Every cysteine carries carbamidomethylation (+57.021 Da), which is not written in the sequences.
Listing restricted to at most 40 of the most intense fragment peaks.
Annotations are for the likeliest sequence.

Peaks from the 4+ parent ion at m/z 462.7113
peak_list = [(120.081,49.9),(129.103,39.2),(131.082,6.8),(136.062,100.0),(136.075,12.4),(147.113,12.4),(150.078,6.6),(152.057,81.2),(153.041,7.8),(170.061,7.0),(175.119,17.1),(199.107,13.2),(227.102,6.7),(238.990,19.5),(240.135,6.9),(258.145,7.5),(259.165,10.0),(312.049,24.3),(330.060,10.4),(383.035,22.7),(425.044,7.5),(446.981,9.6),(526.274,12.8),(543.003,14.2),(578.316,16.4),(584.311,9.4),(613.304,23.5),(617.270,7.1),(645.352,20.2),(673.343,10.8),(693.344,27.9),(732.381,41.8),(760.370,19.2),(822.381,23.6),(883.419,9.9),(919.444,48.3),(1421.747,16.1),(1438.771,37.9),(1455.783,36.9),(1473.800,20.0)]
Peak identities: 120.081 = imm(F) | 129.103 = y1-H2O | 131.082 = a2 | 147.113 = y1 | 258.145 = y2-H2O | 578.316 = y5 | 693.344 = y6 | 822.381 = y7 | 919.444 = y8
Possible peptides:
* ASSRVS[+79.9663]GGFPEDSSKEK	0.40
* ASS[+79.9663]RVSGGFPEDSSKEK	0.25
* AS[+79.9663]SRVSGGFPEDSSKEK	0.25
The site of the modification is ambiguous.
From protein: Syntaxin-7 (Stx7, O70439)
Location: 124-140
Observed mass: 1846.816 Da

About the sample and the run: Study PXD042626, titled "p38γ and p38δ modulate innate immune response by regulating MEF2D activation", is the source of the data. The sample was taken from Mus musculus. Peritoneal macrophage lysate (0.5 mg) reduced with TCEP, alkylated with chloroacetamide, trypsin digested; TiO2 phosphopeptide enrichment, HLB desalting; nano reversed-phase LC 240-min gradient, Q Exactive, top-12 data-dependent HCD; PEAKS search. The proteins were cleaved with trypsin. Spectra were acquired on Q Exactive HF.